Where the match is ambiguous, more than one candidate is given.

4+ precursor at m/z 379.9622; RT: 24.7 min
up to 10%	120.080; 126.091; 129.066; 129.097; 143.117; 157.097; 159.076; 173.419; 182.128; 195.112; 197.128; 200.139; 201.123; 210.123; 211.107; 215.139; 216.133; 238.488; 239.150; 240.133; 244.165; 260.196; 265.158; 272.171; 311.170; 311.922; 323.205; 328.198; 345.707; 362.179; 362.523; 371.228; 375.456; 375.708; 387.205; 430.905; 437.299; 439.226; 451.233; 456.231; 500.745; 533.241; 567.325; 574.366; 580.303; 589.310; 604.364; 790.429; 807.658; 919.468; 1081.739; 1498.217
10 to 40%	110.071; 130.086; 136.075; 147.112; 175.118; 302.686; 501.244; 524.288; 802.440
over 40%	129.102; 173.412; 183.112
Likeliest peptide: QVLEKEGESKELK, 99%
Modifications: none
Calculated mass: 1515.8144 Da
Mass error: +3.5 ppm
Share of listed intensity explained: 39%
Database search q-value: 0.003
Organism: Homo sapiens
Observed mass: 1515.820 Da
Residues the ladder does not order: Q1-E4, G7-E8, K10-E11
What each peak is: y1 147.112 | y2 260.196 | y5 604.364 | y5++ 302.686 | y7 790.429 | y8 919.468 | y9++ 524.288 | b9++ 500.745 | y1-H2O 129.102 | y1-NH3 130.086 | y3-H2O 371.228 | y7-NH3++ 387.205 | y8-H2O++ 451.233 | b2-H2O 210.123 | b2-NH3 211.107 | b3-H2O 323.205 | a2 200.139 | p-H2O++++ 375.456 | p-H2O++++ M+1 375.708

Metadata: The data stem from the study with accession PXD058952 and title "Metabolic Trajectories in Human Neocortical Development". Biological source: Homo sapiens. Digest: trypsin. Mass spectrometer Orbitrap Fusion, fragmentation HCD.